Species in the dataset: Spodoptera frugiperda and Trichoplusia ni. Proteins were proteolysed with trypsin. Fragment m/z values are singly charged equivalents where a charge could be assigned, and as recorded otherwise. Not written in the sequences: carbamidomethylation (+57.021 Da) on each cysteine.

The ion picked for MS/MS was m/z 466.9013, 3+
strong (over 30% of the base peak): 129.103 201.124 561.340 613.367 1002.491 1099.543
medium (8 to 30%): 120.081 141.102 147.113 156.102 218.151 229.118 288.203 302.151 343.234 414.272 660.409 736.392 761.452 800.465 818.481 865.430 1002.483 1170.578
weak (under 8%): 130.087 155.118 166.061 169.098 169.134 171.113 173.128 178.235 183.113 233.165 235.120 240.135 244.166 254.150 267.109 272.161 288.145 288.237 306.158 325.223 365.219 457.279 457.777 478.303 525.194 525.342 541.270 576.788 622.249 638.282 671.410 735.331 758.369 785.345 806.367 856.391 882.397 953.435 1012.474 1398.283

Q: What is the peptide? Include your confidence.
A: DIAPHEEELFAK
Certainty: secure, 99%

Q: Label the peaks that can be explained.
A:
120.081: imm F
129.103: y1-18
130.087: y1-17
141.102: internal AP-28
147.113: y1
169.098: internal AP
183.113: y3^2
201.124: a2
218.151: y2
229.118: b2
235.120: internal PH
267.109: internal HE
272.161: a3
306.158: internal APH
365.219: y3
478.303: y4
525.194: internal HEEE
541.270: y9-18^2
576.788: y10-18^2
622.249: internal PHEEE
735.331: internal PHEEEL
736.392: y6
865.430: y7
1002.491: y8
1099.543: y9
1170.578: y10

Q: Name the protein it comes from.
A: Uncharacterized protein LOC113497512 (LOC113497512, A0A7E5VX29, Trichoplusia ni), residues 130 to 141.